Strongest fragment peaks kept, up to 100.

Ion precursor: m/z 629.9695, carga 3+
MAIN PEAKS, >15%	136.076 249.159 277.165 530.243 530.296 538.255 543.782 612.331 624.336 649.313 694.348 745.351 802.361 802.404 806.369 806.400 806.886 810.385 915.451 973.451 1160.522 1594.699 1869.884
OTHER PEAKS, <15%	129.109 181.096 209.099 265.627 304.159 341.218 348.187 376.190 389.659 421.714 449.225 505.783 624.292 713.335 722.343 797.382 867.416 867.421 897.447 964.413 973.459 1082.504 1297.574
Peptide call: YIADKHNMIGNTPEER
Certainty: very high
Formula: C80H126N24O27S
Calculated mass: 1886.8945 Da
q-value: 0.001
Order not fixed by the main ion series: Y1-I2, N11-T12, P13-E14, E15-R16
Fragment annotation: a2 = 249.159, y7 = 802.361, y8 = 915.451, y14^2 = 806.369, Y immonium = 136.076, y14-NH3 = 1594.699, y10 = 1160.522, y6 = 745.351, b9^2 = 543.782, y4 = 530.243, y11^2 = 649.313, prec-NH3^3 = 624.292, y2 = 304.159, y14-H2O^2 = 797.382, y8-H2O = 897.447, b8 = 973.459, y12^2 = 713.335, b7^2 = 421.714, y8-H2O^2 = 449.225, b3 = 348.187, y4^2 = 265.627, y11 = 1297.574

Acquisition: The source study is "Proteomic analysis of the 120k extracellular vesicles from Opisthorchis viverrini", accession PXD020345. The sample material stems from Opisthorchis viverrini. The study characterises the proteome of purified 120k extracellular vesicles secreted by adult Opisthorchis viverrini liver flukes. The vesicles were split by sequential extraction into surface peptides released by trypsin shaving, intravesicular cargo proteins and membrane proteins. Cargo and membrane proteins were each run on a gel and cut into five slices. Experimental condition: material: 120k extracellular vesicles from adult worm excretory/secretory products; medium: RPMI 1640 with 1% glucose; extract: surface peptides (trypsin shaving). enzyme=trypsin. Measured on TripleTOF 6600.